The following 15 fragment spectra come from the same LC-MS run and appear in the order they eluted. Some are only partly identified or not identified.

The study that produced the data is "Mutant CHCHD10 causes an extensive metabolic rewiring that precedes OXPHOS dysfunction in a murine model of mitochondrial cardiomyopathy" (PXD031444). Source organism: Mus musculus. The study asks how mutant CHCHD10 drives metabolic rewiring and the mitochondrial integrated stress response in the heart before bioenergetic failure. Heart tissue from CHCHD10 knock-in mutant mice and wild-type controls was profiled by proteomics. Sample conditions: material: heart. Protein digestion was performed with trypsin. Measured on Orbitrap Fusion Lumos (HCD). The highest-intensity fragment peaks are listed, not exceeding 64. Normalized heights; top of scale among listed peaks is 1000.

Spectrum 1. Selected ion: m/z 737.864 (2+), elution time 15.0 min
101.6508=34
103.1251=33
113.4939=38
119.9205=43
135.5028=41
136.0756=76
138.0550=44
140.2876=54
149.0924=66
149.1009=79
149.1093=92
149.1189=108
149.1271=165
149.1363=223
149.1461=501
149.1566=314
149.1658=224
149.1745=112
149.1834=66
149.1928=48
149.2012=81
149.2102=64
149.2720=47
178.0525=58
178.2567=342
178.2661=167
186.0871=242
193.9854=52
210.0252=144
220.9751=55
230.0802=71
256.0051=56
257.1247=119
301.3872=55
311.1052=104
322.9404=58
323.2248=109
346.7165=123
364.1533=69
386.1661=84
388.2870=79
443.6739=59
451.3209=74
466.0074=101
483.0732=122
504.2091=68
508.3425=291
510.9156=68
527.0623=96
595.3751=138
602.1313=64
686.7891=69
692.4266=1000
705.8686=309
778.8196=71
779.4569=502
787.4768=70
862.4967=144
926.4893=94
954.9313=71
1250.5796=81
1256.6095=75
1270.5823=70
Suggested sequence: ANAEYM[+15.9949]SPSGK[+304.2071]
Match probability: 99%
Theoretical neutral mass: 1473.7094 Da
Backbone bonds with an ion: 9 of 10
Species: Mus musculus
Order not fixed by the main ion series: A1-N2
Peaks accounted for:
* 136.0756 = imm Y
* 186.0871 = b(2)
* 257.1247 = b(3)
* 364.1533 = int. AEY
* 386.1661 = b(4)
* 451.3209 = y(1)
* 508.3425 = y(2)
* 595.3751 = y(3)
* 692.4266 = y(4)
* 779.4569 = y(5)
* 862.4967 = y(6)-64
* 926.4893 = y(6)

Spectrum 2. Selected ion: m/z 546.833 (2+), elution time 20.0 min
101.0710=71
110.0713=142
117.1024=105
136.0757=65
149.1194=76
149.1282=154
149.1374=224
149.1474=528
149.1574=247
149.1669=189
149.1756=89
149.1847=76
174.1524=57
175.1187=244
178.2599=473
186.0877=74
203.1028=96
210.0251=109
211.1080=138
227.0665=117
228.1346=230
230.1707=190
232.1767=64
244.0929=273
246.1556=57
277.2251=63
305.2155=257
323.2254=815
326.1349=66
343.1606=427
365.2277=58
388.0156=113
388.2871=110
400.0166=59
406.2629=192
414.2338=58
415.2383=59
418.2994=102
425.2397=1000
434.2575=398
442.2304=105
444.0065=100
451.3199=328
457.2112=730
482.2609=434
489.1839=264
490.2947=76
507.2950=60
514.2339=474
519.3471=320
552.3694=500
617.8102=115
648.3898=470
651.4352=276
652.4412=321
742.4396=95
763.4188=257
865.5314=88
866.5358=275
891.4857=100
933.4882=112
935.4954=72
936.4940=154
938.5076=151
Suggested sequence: VQDVVTK[+304.2071]
Match probability: 98%
Theoretical neutral mass: 1091.6511 Da
Backbone bonds with an ion: 5 of 6
Species: Mus musculus
Order not fixed by the main ion series: V1-Q2
Peaks accounted for:
* 101.0710 = imm Q
* 211.1080 = b(2)-17
* 228.1346 = b(2)
* 305.2155 = tag ion
* 326.1349 = b(3)-17
* 343.1606 = b(3)
* 414.2338 = a(4)
* 442.2304 = b(4)
* 451.3199 = y(1)
* 552.3694 = y(2)
* 651.4352 = y(3)
* 865.5314 = y(5)

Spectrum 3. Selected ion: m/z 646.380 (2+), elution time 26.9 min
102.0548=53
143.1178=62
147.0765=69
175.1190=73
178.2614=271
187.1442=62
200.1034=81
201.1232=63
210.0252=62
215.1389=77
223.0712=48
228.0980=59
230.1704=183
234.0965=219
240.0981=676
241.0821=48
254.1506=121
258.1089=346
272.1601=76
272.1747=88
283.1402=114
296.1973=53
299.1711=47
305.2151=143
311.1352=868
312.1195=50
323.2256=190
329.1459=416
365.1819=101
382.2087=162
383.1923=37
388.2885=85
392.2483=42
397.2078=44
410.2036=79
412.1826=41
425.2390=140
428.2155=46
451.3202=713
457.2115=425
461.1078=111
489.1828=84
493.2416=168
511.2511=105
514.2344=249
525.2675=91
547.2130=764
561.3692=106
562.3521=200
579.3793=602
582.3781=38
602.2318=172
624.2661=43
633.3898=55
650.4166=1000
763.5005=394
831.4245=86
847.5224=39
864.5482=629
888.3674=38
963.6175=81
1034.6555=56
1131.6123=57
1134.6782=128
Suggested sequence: EQAVTLAQK[+304.2071]
Match probability: 99%
Theoretical neutral mass: 1290.7468 Da
Backbone bonds with an ion: 7 of 8
Species: Mus musculus
Order not fixed by the main ion series: E1-Q2
Peaks accounted for:
* 102.0548 = a(1)
* 187.1442 = int. TL-28
* 200.1034 = int. QA
* 201.1232 = int. VT
* 215.1389 = int. TL
* 240.0981 = b(2)-18
* 241.0821 = b(2)-17
* 254.1506 = int. AVT-18
* 258.1089 = b(2)
* 272.1601 = int. AVT
* 299.1711 = int. QAV
* 305.2151 = tag ion
* 311.1352 = b(3)-18
* 312.1195 = b(3)-17
* 329.1459 = b(3)
* 410.2036 = b(4)-18
* 428.2155 = b(4)
* 451.3202 = y(1)
* 511.2511 = b(5)-18
* 561.3692 = y(2)-18
* 562.3521 = y(2)-17
* 579.3793 = y(2)
* 633.3898 = y(3)-17
* 650.4166 = y(3)
* 763.5005 = y(4)
* 847.5224 = y(5)-17
* 864.5482 = y(5)
* 963.6175 = y(6)
* 1034.6555 = y(7)

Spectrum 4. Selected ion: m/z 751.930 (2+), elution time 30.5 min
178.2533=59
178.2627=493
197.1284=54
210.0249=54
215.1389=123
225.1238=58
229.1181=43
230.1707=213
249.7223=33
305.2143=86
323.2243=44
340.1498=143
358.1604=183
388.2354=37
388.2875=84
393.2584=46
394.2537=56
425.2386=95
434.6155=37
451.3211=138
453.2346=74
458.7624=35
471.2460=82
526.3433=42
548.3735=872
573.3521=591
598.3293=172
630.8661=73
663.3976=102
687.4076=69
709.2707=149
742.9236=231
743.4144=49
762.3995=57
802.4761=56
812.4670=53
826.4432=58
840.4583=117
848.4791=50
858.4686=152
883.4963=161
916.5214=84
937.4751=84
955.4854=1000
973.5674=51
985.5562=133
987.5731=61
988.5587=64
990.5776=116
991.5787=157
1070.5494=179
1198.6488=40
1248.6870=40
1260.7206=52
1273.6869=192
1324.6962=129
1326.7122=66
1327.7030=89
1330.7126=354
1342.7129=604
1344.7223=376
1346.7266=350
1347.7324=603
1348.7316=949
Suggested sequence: EIDLVNRDPK[+304.2071]
Match probability: 99%
Theoretical neutral mass: 1501.8425 Da
Backbone bonds with an ion: 7 of 9
Order not fixed by the main ion series: V5-R7
Peaks accounted for:
* 215.1389 = a(2)
* 225.1238 = b(2)-18
* 305.2143 = tag ion
* 340.1498 = b(3)-18
* 358.1604 = b(3)
* 451.3211 = y(1)
* 453.2346 = b(4)-18
* 458.7624 = y(5)-17^2
* 471.2460 = b(4)
* 548.3735 = y(2)
* 573.3521 = y(7)^2
* 630.8661 = y(8)^2
* 663.3976 = y(3)
* 687.4076 = y(9)^2
* 742.9236 = precursor-18^2
* 743.4144 = precursor-17^2
* 802.4761 = y(4)-17
* 812.4670 = a(7)
* 840.4583 = b(7)
* 916.5214 = y(5)-17
* 937.4751 = b(8)-18
* 955.4854 = b(8)
* 1260.7206 = y(8)

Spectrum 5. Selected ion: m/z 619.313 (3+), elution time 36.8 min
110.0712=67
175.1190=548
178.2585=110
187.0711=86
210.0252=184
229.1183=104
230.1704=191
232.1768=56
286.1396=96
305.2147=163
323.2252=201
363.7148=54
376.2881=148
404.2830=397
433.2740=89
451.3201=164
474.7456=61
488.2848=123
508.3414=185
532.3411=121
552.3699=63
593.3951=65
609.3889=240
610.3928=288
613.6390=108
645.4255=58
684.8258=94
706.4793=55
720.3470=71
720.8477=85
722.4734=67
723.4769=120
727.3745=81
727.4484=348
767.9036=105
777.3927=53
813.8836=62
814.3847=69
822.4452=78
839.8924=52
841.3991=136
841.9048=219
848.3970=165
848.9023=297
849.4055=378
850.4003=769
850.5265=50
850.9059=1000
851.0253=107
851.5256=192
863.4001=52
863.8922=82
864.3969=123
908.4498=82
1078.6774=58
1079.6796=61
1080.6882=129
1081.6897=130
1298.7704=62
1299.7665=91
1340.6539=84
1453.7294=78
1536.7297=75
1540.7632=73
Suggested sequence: [+304.2071]-IGGHGAEYGAEALER, carrying a sodium ion in place of a proton (+21.982 Da) at an undetermined site
Match probability: 40%
Peaks accounted for:
* 110.0712 = imm H
* 175.1190 = y(1)
* 305.2147 = tag ion
* 363.7148 = b(5)^2
* 474.7456 = b(7)^2
* 488.2848 = y(4)
* 532.3411 = b(3)
* 613.6390 = precursor-17^3
* 684.8258 = b(11)^2
* 720.3470 = b(12)^2
* 720.8477 = b(12)^2 isotope
* 727.3745 = y(7)-18
* 908.4498 = y(8)

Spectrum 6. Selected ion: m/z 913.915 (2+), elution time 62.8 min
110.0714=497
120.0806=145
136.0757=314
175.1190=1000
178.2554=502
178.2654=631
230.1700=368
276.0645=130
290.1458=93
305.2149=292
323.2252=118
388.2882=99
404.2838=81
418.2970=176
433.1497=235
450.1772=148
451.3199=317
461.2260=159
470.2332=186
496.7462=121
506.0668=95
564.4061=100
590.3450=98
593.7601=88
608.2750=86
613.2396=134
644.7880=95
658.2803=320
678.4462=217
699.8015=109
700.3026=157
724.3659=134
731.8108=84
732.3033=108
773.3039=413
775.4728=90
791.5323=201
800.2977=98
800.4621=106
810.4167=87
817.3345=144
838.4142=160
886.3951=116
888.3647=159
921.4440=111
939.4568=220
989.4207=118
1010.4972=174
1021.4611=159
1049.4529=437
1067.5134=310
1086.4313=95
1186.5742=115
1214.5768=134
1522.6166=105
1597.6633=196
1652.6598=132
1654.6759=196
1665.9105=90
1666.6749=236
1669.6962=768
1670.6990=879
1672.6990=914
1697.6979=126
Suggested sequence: [+304.2071]-C[+57.0215]IYN[-17.0265]TAGFYC[+57.0215]DR
Match probability: 30%
Peaks accounted for:
* 120.0806 = imm F
* 136.0757 = imm Y
* 175.1190 = y(1)
* 290.1458 = y(2)
* 305.2149 = tag ion
* 433.1497 = y(3)-17
* 450.1772 = y(3)
* 613.2396 = y(4)
* 800.2977 = y(6)-17
* 810.4167 = a(4)
* 817.3345 = y(6)
* 838.4142 = b(4)
* 888.3647 = y(7)
* 921.4440 = b(5)-18
* 939.4568 = b(5)
* 989.4207 = y(8)
* 1010.4972 = b(6)
* 1067.5134 = b(7)
* 1086.4313 = y(9)
* 1214.5768 = b(8)

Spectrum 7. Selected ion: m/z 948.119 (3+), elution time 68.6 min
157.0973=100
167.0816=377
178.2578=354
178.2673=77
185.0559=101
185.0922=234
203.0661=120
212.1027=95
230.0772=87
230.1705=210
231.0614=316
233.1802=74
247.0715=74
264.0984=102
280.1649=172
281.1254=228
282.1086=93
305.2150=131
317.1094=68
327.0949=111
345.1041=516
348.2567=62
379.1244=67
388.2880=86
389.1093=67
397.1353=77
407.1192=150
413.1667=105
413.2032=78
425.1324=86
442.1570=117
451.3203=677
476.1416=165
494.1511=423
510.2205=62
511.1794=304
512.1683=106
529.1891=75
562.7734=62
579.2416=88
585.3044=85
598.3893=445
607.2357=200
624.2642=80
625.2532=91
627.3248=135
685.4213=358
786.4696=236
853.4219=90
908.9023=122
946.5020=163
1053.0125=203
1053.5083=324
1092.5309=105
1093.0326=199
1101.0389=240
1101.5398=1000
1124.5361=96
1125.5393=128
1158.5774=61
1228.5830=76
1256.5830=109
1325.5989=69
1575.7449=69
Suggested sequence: DDNPSLPPFERPEAEAMC[+57.0215]TSFK[+304.2071]
Match probability: 90%
Theoretical neutral mass: 2841.3274 Da
Backbone bonds with an ion: 10 of 21
Species: Mus musculus
Order not fixed by the main ion series: P7-M17
Peaks accounted for:
* 203.0661 = a(2)
* 231.0614 = b(2)
* 305.2150 = tag ion
* 317.1094 = a(3)
* 327.0949 = b(3)-18
* 345.1041 = b(3)
* 425.1324 = b(4)-17
* 442.1570 = b(4)
* 451.3203 = y(1)
* 511.1794 = b(5)-18
* 512.1683 = b(5)-17
* 529.1891 = b(5)
* 598.3893 = y(2)
* 624.2642 = b(6)-18
* 625.2532 = b(6)-17
* 627.3248 = int. PPFER
* 685.4213 = y(3)
* 786.4696 = y(4)
* 946.5020 = y(5)
* 1092.5309 = y(16)-17^2
* 1093.0326 = y(16)-17^2 isotope
* 1101.0389 = y(16)^2

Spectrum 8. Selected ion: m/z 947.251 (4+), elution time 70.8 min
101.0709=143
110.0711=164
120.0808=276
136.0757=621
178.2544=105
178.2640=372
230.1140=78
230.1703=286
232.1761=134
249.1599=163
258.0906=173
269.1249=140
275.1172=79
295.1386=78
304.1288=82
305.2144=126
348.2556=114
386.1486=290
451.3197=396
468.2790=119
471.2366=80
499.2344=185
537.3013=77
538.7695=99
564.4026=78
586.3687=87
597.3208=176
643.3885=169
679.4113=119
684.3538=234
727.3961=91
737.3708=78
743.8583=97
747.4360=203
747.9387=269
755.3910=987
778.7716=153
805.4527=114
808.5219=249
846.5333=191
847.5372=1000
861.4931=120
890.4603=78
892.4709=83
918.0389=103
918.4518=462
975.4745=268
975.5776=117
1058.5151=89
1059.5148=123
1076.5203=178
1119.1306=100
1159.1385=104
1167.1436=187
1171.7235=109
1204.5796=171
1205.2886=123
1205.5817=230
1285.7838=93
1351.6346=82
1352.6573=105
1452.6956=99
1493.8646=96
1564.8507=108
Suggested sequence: [+304.2071]-YESAYGTQFTPC[+57.0215]QLLLDHANNSSK[+304.2071]K[+304.2071] with an M+1 precursor
Match probability: 98%
Theoretical neutral mass: 3783.9712 Da
Backbone bonds with an ion: 16 of 24
Species: Mus musculus
Order not fixed by the main ion series: P11-L14, L16-D17, H18-A19, N21-K24
Peaks accounted for:
* 101.0709 = imm Q
* 110.0711 = imm H
* 120.0808 = imm F
* 136.0757 = imm Y
* 230.1140 = int. TQ
* 258.0906 = int. PC[+57.0215]
* 305.2144 = tag ion
* 386.1486 = int. PC[+57.0215]Q
* 451.3197 = y(1)
* 468.2790 = b(1)
* 499.2344 = int. PC[+57.0215]QL
* 586.3687 = y(5)^2
* 597.3208 = b(2)
* 643.3885 = y(6)^2
* 684.3538 = b(3)
* 727.3961 = a(4)
* 737.3708 = b(4)-18
* 747.4360 = y(8)^2
* 747.9387 = y(8)^2 isotope
* 755.3910 = b(4)
* 861.4931 = y(10)^2
* 890.4603 = a(5)
* 918.0389 = y(11)^2
* 918.4518 = b(5)
* 975.4745 = b(6)
* 1058.5151 = b(7)-18
* 1059.5148 = b(7)-18 isotope
* 1076.5203 = b(7)
* 1167.1436 = y(15)^2
* 1171.7235 = y(5)
* 1204.5796 = b(8)
* 1205.5817 = b(8) isotope
* 1285.7838 = y(6)
* 1351.6346 = b(9)
* 1452.6956 = b(10)
* 1493.8646 = y(8)

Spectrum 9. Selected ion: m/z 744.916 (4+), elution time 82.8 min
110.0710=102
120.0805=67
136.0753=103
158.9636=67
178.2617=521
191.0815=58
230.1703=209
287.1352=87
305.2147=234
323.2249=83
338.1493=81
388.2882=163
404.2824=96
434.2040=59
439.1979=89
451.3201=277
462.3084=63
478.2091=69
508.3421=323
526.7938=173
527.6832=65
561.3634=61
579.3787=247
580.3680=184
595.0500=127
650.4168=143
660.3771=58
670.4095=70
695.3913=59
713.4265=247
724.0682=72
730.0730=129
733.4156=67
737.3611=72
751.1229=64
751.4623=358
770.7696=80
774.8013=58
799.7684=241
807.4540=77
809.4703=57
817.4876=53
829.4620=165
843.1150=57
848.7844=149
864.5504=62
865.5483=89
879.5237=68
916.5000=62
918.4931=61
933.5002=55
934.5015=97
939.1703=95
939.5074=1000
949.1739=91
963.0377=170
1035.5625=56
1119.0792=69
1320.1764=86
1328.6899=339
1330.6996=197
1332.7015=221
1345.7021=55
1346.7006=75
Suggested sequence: not identified

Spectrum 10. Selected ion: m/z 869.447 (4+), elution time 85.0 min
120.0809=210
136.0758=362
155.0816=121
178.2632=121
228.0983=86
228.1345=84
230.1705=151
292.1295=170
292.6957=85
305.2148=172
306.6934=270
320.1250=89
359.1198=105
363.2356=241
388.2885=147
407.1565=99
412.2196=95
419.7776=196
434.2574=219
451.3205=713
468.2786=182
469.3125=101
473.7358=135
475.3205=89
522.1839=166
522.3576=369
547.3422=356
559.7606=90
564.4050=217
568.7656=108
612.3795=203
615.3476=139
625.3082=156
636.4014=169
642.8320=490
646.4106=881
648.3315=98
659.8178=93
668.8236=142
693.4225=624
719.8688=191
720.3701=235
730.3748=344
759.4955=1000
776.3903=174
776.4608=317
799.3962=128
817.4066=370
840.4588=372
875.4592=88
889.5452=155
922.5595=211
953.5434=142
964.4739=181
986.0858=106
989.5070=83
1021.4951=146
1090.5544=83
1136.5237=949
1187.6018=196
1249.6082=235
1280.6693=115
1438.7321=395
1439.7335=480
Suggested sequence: [+304.2071]-EIVIYQDDLEGDVQ[+0.9840]IPGPPTNVQASEVSR with an M+1 precursor
Match probability: 55%
Lower-ranked matches: [+304.2071]-EIVIYQDDLEGDVQIPGPPTNVQASEVSR with an M+2 precursor (25%)
A deamidated peptide is hard to tell from a heavier isotope of the unmodified one.
Species: Mus musculus
Peaks accounted for (best match):
* 136.0758 = imm Y
* 305.2148 = tag ion
* 359.1198 = int. QDD
* 407.1565 = int. YQD
* 412.2196 = int. PTNV
* 434.2574 = b(1)
* 522.1839 = int. YQDD
* 547.3422 = b(2)
* 642.8320 = y(12)^2
* 646.4106 = b(3)
* 648.3315 = y(6)
* 719.8688 = y(14)^2
* 720.3701 = y(14)^2 isotope
* 759.4955 = b(4)
* 776.3903 = y(7)
* 875.4592 = y(8)
* 922.5595 = b(5)
* 989.5070 = y(9)
* 1090.5544 = y(10)
* 1187.6018 = y(11)
* 1280.6693 = b(8)
* 1438.7321 = y(14)
* 1439.7335 = y(14) isotope

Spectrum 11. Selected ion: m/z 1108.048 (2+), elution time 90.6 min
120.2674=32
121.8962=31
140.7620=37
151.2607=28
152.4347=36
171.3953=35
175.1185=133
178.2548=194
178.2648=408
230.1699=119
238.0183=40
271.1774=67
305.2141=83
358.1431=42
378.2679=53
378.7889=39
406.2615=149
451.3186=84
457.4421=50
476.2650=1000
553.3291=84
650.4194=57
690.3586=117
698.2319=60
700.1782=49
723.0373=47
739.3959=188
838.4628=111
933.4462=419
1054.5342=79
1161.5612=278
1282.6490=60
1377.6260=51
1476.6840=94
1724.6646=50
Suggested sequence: [+304.2071]-TFGEVTDLDNEVN[+0.9840]GMLR
Match probability: 99%
Theoretical neutral mass: 2214.0799 Da
Backbone bonds with an ion: 9 of 16
Species: Mus musculus
Order not fixed by the main ion series: G3-E4, T6-D7, L8-D9, N10-E11, V12-N13, G14-L16
Peaks accounted for:
* 175.1185 = y(1)
* 271.1774 = y(2)-17
* 305.2141 = tag ion
* 378.2679 = a(1)
* 406.2615 = b(1)
* 476.2650 = y(4)
* 553.3291 = b(2)
* 690.3586 = y(6)
* 739.3959 = b(4)
* 838.4628 = b(5)
* 933.4462 = y(8)
* 1054.5342 = b(7)
* 1161.5612 = y(10)
* 1282.6490 = b(9)
* 1377.6260 = y(12)
* 1476.6840 = y(13)

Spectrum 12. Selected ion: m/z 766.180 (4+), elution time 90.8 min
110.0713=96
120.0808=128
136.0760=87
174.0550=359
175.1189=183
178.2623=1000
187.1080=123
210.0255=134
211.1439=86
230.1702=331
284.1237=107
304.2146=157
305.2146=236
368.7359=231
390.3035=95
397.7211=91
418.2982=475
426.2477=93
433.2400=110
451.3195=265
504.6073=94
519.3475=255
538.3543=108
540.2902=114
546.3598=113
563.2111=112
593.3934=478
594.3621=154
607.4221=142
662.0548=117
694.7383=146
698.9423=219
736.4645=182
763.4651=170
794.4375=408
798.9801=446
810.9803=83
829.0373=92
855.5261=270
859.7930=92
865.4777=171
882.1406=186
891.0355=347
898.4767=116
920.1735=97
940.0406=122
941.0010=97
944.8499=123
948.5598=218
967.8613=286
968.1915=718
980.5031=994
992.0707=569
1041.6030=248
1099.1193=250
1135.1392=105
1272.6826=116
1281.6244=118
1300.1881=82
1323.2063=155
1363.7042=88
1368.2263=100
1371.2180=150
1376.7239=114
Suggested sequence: [+304.2071]-LTGW[+31.9898]ADVSDALAELK[+304.2071]DEK[+304.2071]R
Match probability: 90%
Theoretical neutral mass: 3060.6913 Da
Backbone bonds with an ion: 16 of 18
Species: Mus musculus
Order not fixed by the main ion series: G3-W4, L14-K15
Peaks accounted for:
* 175.1189 = y(1)
* 187.1080 = int. VS
* 304.2146 = y(2)^2
* 305.2146 = tag ion
* 368.7359 = y(3)^2
* 390.3035 = a(1)
* 418.2982 = b(1)
* 426.2477 = y(4)^2
* 519.3475 = b(2)
* 594.3621 = y(10)^3
* 607.4221 = y(2)
* 694.7383 = y(13)^3
* 698.9423 = y(6)^2
* 736.4645 = y(3)
* 763.4651 = y(7)^2
* 794.4375 = b(4)
* 798.9801 = y(8)^2
* 855.5261 = y(9)^2
* 865.4777 = b(5)
* 882.1406 = y(18)^3
* 891.0355 = y(10)^2
* 940.0406 = y(11)-17^2
* 948.5598 = y(11)^2
* 980.5031 = b(6)
* 992.0707 = y(12)^2
* 1041.6030 = y(13)^2
* 1099.1193 = y(14)^2
* 1281.6244 = b(9)

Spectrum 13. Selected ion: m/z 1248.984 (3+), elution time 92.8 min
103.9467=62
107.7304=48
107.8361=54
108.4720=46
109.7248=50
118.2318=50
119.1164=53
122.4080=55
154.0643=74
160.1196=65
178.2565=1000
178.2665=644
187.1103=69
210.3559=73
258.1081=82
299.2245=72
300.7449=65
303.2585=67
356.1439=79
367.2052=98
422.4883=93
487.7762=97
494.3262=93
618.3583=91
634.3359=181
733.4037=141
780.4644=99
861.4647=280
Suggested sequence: [+304.2071]-DVDVQIDQEAYLPEEIAGGVEIYNGDRK[+304.2071] with an M+1 precursor
Match probability: 55%
Peaks accounted for:
* 634.3359 = b(3)
* 733.4037 = b(4)
* 861.4647 = b(5)

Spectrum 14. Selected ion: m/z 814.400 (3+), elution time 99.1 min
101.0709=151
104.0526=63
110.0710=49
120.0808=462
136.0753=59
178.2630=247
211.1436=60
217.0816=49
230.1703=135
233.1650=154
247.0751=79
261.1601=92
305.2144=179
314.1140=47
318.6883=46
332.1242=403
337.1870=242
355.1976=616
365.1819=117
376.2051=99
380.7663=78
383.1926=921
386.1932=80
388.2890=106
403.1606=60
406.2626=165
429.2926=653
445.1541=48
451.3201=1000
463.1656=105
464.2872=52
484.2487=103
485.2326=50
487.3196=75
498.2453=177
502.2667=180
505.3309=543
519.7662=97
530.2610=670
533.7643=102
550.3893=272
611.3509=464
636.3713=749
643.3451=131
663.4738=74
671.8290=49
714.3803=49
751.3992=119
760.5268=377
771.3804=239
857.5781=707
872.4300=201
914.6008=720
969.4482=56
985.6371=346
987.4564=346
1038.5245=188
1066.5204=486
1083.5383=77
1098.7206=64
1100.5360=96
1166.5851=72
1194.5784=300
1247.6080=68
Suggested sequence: [+304.2071]-TVMDD[-18.0106]FAQFLDTC[+57.0215]C[+57.0215]K[+304.2071]
Match probability: 85%
Theoretical neutral mass: 2440.1722 Da
Backbone bonds with an ion: 12 of 14
Species: Mus musculus
Order not fixed by the main ion series: D5-A7
Peaks accounted for:
* 101.0709 = imm Q
* 104.0526 = imm M
* 120.0808 = imm F
* 305.2144 = tag ion
* 386.1932 = y(3)^2
* 406.2626 = b(1)
* 451.3201 = y(1)
* 487.3196 = b(2)-18
* 505.3309 = b(2)
* 611.3509 = y(2)
* 636.3713 = b(3)
* 751.3992 = b(4)
* 771.3804 = y(3)
* 872.4300 = y(4)
* 969.4482 = y(5)-18
* 987.4564 = y(5)
* 1038.5245 = a(7)
* 1066.5204 = b(7)
* 1100.5360 = y(6)
* 1166.5851 = a(8)
* 1194.5784 = b(8)
* 1247.6080 = y(7)

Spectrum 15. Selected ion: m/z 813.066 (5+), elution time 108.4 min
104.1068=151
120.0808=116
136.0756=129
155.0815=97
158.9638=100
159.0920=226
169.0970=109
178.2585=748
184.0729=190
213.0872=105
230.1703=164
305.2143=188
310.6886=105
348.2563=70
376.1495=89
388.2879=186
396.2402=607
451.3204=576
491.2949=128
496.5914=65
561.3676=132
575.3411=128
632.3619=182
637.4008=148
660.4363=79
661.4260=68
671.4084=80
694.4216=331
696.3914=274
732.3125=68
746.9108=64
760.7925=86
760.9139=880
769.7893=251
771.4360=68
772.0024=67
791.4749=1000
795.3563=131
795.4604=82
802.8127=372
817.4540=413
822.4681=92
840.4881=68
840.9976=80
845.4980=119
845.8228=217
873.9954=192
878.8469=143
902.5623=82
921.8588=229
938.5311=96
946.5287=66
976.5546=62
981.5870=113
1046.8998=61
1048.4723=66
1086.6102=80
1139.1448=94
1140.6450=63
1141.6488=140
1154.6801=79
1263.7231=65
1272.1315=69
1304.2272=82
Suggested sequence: [+304.2071]-RIPYFPANQEILQK[+304.2071]VEVEYETLPGWK[+304.2071] with an M+1 precursor
Match probability: 90%
Lower-ranked matches: [+304.2071]-RIPYFPANQEILQ[+0.9840]K[+304.2071]VEVEYETLPGWK[+304.2071] (5%)
A deamidated peptide is hard to tell from a heavier isotope of the unmodified one.
Theoretical neutral mass: 4059.2655 Da
Backbone bonds with an ion: 16 of 25
Species: Mus musculus
Order not fixed by the main ion series: R1-F5, P6-A7, Q13-K14, Y19-L22
Peaks accounted for (best match):
* 120.0808 = imm F
* 136.0756 = imm Y
* 155.0815 = int. PG
* 159.0920 = imm W
* 169.0970 = int. PA
* 305.2143 = tag ion
* 310.6886 = y(2)-17^2
* 396.2402 = y(4)^2
* 451.3204 = y(1)
* 491.2949 = b(5)^2
* 561.3676 = int. QK[+304.2071]
* 575.3411 = b(7)^2
* 632.3619 = b(8)^2
* 637.4008 = y(2)
* 660.4363 = int. QK[+304.2071]V
* 694.4216 = y(3)
* 696.3914 = b(9)^2
* 760.9139 = b(10)^2
* 769.7893 = b(14)^3
* 791.4749 = y(4)
* 802.8127 = b(15)^3
* 817.4540 = b(11)^2
* 845.8228 = b(16)^3
* 873.9954 = b(12)^2
* 878.8469 = b(17)^3
* 921.8588 = b(18)^3
* 981.5870 = b(5)
* 1263.7231 = b(8)